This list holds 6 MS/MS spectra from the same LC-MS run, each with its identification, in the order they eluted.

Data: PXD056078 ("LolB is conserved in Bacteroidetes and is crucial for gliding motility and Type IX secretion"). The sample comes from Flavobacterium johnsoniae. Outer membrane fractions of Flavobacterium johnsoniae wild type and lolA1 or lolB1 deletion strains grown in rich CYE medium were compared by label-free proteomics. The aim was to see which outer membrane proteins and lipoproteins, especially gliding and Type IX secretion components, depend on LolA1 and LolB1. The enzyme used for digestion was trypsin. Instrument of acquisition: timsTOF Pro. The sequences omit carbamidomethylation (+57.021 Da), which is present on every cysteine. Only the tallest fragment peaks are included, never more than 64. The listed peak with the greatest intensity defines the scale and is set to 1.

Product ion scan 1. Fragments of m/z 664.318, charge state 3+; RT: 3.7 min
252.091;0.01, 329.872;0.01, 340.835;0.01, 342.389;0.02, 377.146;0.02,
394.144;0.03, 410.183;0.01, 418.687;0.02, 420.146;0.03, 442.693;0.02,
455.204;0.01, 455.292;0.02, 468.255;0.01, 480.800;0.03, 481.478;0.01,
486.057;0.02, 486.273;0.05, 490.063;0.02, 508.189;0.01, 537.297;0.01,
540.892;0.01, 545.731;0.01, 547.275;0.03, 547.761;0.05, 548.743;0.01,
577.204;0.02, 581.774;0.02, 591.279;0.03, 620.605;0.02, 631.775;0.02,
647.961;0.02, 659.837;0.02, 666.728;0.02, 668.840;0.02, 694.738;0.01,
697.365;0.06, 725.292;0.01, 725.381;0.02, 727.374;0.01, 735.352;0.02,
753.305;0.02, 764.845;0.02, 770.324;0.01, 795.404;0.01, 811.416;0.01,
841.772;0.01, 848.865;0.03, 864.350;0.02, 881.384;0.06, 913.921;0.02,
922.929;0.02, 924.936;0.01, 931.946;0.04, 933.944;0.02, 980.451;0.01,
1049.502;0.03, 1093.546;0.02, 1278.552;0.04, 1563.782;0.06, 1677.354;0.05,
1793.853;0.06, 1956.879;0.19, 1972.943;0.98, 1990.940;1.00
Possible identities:
* QANNNNNKPAGGNPNPQNK - 90%
Modifications: none
Calculated monoisotopic mass: 1989.9365 Da
Matched peaks:
252.091;0.01 "?", 329.872;0.01 "?", 340.835;0.01 "?", 342.389;0.02 "?", 377.146;0.02 "?",
394.144;0.03 "?", 410.183;0.01 "b4-H2O", 418.687;0.02 "?", 420.146;0.03 "?", 442.693;0.02 "?",
455.204;0.01 "?", 455.292;0.02 "?", 468.255;0.01 "?", 480.800;0.03 "?", 481.478;0.01 "?",
486.057;0.02 "?", 486.273;0.05 "y4", 490.063;0.02 "?", 508.189;0.01 "?", 537.297;0.01 "?",
540.892;0.01 "?", 545.731;0.01 "?", 547.275;0.03 "y11²⁺", 547.761;0.05 "?", 548.743;0.01 "?",
577.204;0.02 "?", 581.774;0.02 "b12-H2O²⁺", 591.279;0.03 "?", 620.605;0.02 "?", 631.775;0.02 "?",
647.961;0.02 "?", 659.837;0.02 "y13-NH3²⁺", 666.728;0.02 "?", 668.840;0.02 "?", 694.738;0.01 "?",
697.365;0.06 "y6", 725.292;0.01 "?", 725.381;0.02 "y14²⁺", 727.374;0.01 "?", 735.352;0.02 "?",
753.305;0.02 "b7-NH3", 764.845;0.02 "?", 770.324;0.01 "b7", 795.404;0.01 "?", 811.416;0.01 "y7",
841.772;0.01 "?", 848.865;0.03 "?", 864.350;0.02 "?", 881.384;0.06 "b8-NH3", 913.921;0.02 "b18-H2O²⁺",
922.929;0.02 "b18²⁺", 924.936;0.01 "?", 931.946;0.04 "y18²⁺", 933.944;0.02 "?", 980.451;0.01 "?",
1049.502;0.03 "b10-NH3", 1093.546;0.02 "y11", 1278.552;0.04 "?", 1563.782;0.06 "y15", 1677.354;0.05 "?",
1793.853;0.06 "?", 1956.879;0.19 "?", 1972.943;0.98 "?", 1990.940;1.00 "?"

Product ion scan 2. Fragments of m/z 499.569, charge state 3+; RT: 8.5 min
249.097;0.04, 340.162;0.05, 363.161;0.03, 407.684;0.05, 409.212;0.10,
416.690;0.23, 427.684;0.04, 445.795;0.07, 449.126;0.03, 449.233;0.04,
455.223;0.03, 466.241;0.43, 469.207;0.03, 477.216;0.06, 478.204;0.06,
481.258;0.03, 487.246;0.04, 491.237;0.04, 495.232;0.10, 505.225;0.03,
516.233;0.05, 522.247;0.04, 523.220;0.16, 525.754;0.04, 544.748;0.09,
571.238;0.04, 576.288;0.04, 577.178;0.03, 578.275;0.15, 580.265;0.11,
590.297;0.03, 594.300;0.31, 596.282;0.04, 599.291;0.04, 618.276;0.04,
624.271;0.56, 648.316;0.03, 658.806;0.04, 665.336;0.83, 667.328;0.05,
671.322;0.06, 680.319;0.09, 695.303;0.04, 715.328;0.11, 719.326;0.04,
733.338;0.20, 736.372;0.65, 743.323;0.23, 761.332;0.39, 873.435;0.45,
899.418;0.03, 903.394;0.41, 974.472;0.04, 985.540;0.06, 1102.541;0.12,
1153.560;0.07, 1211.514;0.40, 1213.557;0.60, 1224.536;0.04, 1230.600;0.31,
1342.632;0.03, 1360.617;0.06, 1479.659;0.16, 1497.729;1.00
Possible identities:
* HEQGATHAAQGYAR - 99%
Modifications: none
Calculated monoisotopic mass: 1495.6916 Da
Matched peaks:
249.097;0.04 "b2-H2O", 340.162;0.05 "?", 363.161;0.03 "?", 407.684;0.05 "b8-H2O²⁺", 409.212;0.10 "y3",
416.690;0.23 "b8²⁺", 427.684;0.04 "?", 445.795;0.07 "?", 449.126;0.03 "?", 449.233;0.04 "?",
455.223;0.03 "?", 466.241;0.43 "y4", 469.207;0.03 "?", 477.216;0.06 "?", 478.204;0.06 "?",
481.258;0.03 "?", 487.246;0.04 "?", 491.237;0.04 "?", 495.232;0.10 "a5", 505.225;0.03 "b5-H2O",
516.233;0.05 "b10²⁺", 522.247;0.04 "?", 523.220;0.16 "b5", 525.754;0.04 "?", 544.748;0.09 "b11²⁺",
571.238;0.04 "?", 576.288;0.04 "?", 577.178;0.03 "?", 578.275;0.15 "?", 580.265;0.11 "?",
590.297;0.03 "?", 594.300;0.31 "y5", 596.282;0.04 "a6", 599.291;0.04 "?", 618.276;0.04 "?",
624.271;0.56 "b6", 648.316;0.03 "y6-NH3", 658.806;0.04 "?", 665.336;0.83 "y6", 667.328;0.05 "?",
671.322;0.06 "y13-H2O²⁺", 680.319;0.09 "y13²⁺", 695.303;0.04 "?", 715.328;0.11 "?", 719.326;0.04 "?",
733.338;0.20 "a7", 736.372;0.65 "y7", 743.323;0.23 "b7-H2O", 761.332;0.39 "b7", 873.435;0.45 "y8",
899.418;0.03 "?", 903.394;0.41 "b9", 974.472;0.04 "y9", 985.540;0.06 "?", 1102.541;0.12 "y11",
1153.560;0.07 "?", 1211.514;0.40 "?", 1213.557;0.60 "y12-NH3", 1224.536;0.04 "?", 1230.600;0.31 "y12",
1342.632;0.03 "y13-NH3", 1360.617;0.06 "?", 1479.659;0.16 "?", 1497.729;1.00 "?"

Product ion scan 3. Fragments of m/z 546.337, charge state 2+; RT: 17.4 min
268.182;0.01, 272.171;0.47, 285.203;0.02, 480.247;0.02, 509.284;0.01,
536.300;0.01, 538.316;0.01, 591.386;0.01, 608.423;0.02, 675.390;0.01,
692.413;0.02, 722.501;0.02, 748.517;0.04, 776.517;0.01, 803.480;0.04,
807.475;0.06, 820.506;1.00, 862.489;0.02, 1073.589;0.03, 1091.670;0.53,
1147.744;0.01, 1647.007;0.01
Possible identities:
* KRPLLPDPR - 90%
Modifications: none
Calculated monoisotopic mass: 1090.6611 Da
Protein's organism: Flavobacterium johnsoniae
Matched peaks:
268.182;0.01 "?", 272.171;0.47 "y2", 285.203;0.02 "b2", 480.247;0.02 "?", 509.284;0.01 "?",
536.300;0.01 "?", 538.316;0.01 "?", 591.386;0.01 "?", 608.423;0.02 "b5", 675.390;0.01 "?",
692.413;0.02 "y6-H2O", 722.501;0.02 "?", 748.517;0.04 "?", 776.517;0.01 "?", 803.480;0.04 "b7-NH3",
807.475;0.06 "y7", 820.506;1.00 "b7", 862.489;0.02 "?", 1073.589;0.03 "?", 1091.670;0.53 "prec",
1147.744;0.01 "?", 1647.007;0.01 "?"

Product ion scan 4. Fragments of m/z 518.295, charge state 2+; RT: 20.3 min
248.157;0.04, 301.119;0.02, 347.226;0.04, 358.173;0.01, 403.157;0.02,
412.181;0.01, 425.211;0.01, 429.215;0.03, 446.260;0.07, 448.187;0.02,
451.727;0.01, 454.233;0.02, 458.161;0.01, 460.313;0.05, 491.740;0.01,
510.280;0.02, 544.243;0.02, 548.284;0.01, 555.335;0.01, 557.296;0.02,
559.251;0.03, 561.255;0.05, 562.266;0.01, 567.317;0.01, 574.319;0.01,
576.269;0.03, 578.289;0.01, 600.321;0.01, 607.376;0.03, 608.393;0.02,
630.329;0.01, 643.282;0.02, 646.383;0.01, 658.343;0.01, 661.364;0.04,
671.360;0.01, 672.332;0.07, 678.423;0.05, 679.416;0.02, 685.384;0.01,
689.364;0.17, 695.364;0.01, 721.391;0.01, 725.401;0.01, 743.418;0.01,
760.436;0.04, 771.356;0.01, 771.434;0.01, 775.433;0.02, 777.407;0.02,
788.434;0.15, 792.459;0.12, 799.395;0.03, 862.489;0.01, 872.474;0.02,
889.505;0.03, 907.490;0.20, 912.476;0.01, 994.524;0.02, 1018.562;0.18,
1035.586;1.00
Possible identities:
* KDNAFLVTK - 99%
Modifications: none
Calculated monoisotopic mass: 1034.5760 Da
Protein's organism: Flavobacterium johnsoniae
Matched peaks:
248.157;0.04 "y2", 301.119;0.02 "?", 347.226;0.04 "y3", 358.173;0.01 "b3", 403.157;0.02 "?",
412.181;0.01 "b4-NH3", 425.211;0.01 "?", 429.215;0.03 "b4", 446.260;0.07 "?", 448.187;0.02 "?",
451.727;0.01 "?", 454.233;0.02 "?", 458.161;0.01 "?", 460.313;0.05 "y4", 491.740;0.01 "?",
510.280;0.02 "?", 544.243;0.02 "?", 548.284;0.01 "a5", 555.335;0.01 "?", 557.296;0.02 "?",
559.251;0.03 "b5-NH3", 561.255;0.05 "?", 562.266;0.01 "?", 567.317;0.01 "?", 574.319;0.01 "?",
576.269;0.03 "b5", 578.289;0.01 "?", 600.321;0.01 "?", 607.376;0.03 "y5", 608.393;0.02 "?",
630.329;0.01 "?", 643.282;0.02 "?", 646.383;0.01 "?", 658.343;0.01 "?", 661.364;0.04 "a6",
671.360;0.01 "b6-H2O", 672.332;0.07 "b6-NH3", 678.423;0.05 "y6", 679.416;0.02 "?", 685.384;0.01 "?",
689.364;0.17 "b6", 695.364;0.01 "?", 721.391;0.01 "?", 725.401;0.01 "?", 743.418;0.01 "?",
760.436;0.04 "a7", 771.356;0.01 "?", 771.434;0.01 "?", 775.433;0.02 "y7-NH3", 777.407;0.02 "?",
788.434;0.15 "b7", 792.459;0.12 "y7", 799.395;0.03 "?", 862.489;0.01 "?", 872.474;0.02 "?",
889.505;0.03 "?", 907.490;0.20 "y8", 912.476;0.01 "?", 994.524;0.02 "?", 1018.562;0.18 "?",
1035.586;1.00 "prec"

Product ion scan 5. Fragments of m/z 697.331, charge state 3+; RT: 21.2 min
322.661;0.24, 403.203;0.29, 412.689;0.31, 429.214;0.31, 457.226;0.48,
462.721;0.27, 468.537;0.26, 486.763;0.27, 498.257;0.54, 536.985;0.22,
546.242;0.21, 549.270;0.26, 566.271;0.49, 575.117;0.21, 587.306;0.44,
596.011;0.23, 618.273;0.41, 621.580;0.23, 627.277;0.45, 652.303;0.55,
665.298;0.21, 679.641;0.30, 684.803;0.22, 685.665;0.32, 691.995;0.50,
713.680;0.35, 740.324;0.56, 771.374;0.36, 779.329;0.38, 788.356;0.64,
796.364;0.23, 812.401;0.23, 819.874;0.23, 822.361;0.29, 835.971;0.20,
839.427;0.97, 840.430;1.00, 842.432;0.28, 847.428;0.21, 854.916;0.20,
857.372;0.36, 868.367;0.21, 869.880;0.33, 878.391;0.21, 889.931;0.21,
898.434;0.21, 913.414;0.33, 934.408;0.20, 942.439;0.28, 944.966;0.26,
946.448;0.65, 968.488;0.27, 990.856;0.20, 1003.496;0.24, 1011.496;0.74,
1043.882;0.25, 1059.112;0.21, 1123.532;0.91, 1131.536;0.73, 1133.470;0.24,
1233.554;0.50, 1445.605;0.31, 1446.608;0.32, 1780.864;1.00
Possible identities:
* SNLDRGQSTYENNLYSTK - 90%
Modifications: none
Calculated monoisotopic mass: 2088.9712 Da
Protein's organism: Flavobacterium johnsoniae
Matched peaks:
322.661;0.24 "?", 403.203;0.29 "?", 412.689;0.31 "?", 429.214;0.31 "?", 457.226;0.48 "?",
462.721;0.27 "?", 468.537;0.26 "?", 486.763;0.27 "?", 498.257;0.54 "y4", 536.985;0.22 "?",
546.242;0.21 "?", 549.270;0.26 "?", 566.271;0.49 "y9²⁺", 575.117;0.21 "?", 587.306;0.44 "?",
596.011;0.23 "?", 618.273;0.41 "?", 621.580;0.23 "?", 627.277;0.45 "?", 652.303;0.55 "?",
665.298;0.21 "?", 679.641;0.30 "?", 684.803;0.22 "?", 685.665;0.32 "?", 691.995;0.50 "?",
713.680;0.35 "?", 740.324;0.56 "b13²⁺", 771.374;0.36 "b7", 779.329;0.38 "?", 788.356;0.64 "b14-NH3²⁺",
796.364;0.23 "?", 812.401;0.23 "?", 819.874;0.23 "?", 822.361;0.29 "?", 835.971;0.20 "?",
839.427;0.97 "y7", 840.430;1.00 "y7+i", 842.432;0.28 "?", 847.428;0.21 "?", 854.916;0.20 "?",
857.372;0.36 "?", 868.367;0.21 "?", 869.880;0.33 "b15-NH3²⁺", 878.391;0.21 "b15²⁺", 889.931;0.21 "?",
898.434;0.21 "?", 913.414;0.33 "b16-NH3²⁺", 934.408;0.20 "?", 942.439;0.28 "b9-NH3", 944.966;0.26 "y16²⁺",
946.448;0.65 "?", 968.488;0.27 "?", 990.856;0.20 "?", 1003.496;0.24 "?", 1011.496;0.74 "?",
1043.882;0.25 "?", 1059.112;0.21 "?", 1123.532;0.91 "?", 1131.536;0.73 "y9", 1133.470;0.24 "?",
1233.554;0.50 "b11-H2O", 1445.605;0.31 "?", 1446.608;0.32 "?", 1780.864;1.00 "?"

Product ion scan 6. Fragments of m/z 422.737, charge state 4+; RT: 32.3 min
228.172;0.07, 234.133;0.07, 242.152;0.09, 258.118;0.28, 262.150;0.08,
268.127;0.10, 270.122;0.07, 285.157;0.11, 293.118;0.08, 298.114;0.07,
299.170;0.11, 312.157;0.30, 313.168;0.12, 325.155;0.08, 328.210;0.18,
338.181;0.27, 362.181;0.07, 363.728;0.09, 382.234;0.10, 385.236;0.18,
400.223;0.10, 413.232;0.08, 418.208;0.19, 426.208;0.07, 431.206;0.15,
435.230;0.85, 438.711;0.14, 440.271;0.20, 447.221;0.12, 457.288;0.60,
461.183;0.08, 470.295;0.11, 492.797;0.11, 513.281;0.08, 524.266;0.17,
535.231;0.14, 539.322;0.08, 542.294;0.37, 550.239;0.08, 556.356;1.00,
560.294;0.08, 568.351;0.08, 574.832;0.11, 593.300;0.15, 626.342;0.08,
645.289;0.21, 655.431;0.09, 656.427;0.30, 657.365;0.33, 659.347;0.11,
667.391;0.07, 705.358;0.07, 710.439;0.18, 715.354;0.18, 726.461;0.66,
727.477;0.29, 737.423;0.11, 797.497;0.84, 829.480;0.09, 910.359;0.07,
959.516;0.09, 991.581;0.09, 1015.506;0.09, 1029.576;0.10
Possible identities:
* GKGAVEYWAAVVKPGR - 90%
Modifications: none
Calculated monoisotopic mass: 1686.9206 Da
Protein's organism: Flavobacterium johnsoniae
Matched peaks:
228.172;0.07 "?", 234.133;0.07 "?", 242.152;0.09 "internal-AAV", 258.118;0.28 "?", 262.150;0.08 "?",
268.127;0.10 "?", 270.122;0.07 "?", 285.157;0.11 "?", 293.118;0.08 "?", 298.114;0.07 "?",
299.170;0.11 "?", 312.157;0.30 "?", 313.168;0.12 "?", 325.155;0.08 "?", 328.210;0.18 "y6²⁺",
338.181;0.27 "?", 362.181;0.07 "?", 363.728;0.09 "y7²⁺", 382.234;0.10 "?", 385.236;0.18 "?",
400.223;0.10 "?", 413.232;0.08 "?", 418.208;0.19 "?", 426.208;0.07 "?", 431.206;0.15 "?",
435.230;0.85 "?", 438.711;0.14 "?", 440.271;0.20 "?", 447.221;0.12 "?", 457.288;0.60 "y4",
461.183;0.08 "?", 470.295;0.11 "?", 492.797;0.11 "?", 513.281;0.08 "?", 524.266;0.17 "?",
535.231;0.14 "?", 539.322;0.08 "y5-NH3", 542.294;0.37 "b6", 550.239;0.08 "?", 556.356;1.00 "y5",
560.294;0.08 "?", 568.351;0.08 "?", 574.832;0.11 "?", 593.300;0.15 "?", 626.342;0.08 "?",
645.289;0.21 "?", 655.431;0.09 "y6", 656.427;0.30 "?", 657.365;0.33 "?", 659.347;0.11 "?",
667.391;0.07 "?", 705.358;0.07 "b7", 710.439;0.18 "?", 715.354;0.18 "?", 726.461;0.66 "y7",
727.477;0.29 "?", 737.423;0.11 "?", 797.497;0.84 "y8", 829.480;0.09 "?", 910.359;0.07 "?",
959.516;0.09 "?", 991.581;0.09 "?", 1015.506;0.09 "b10-H2O", 1029.576;0.10 "?"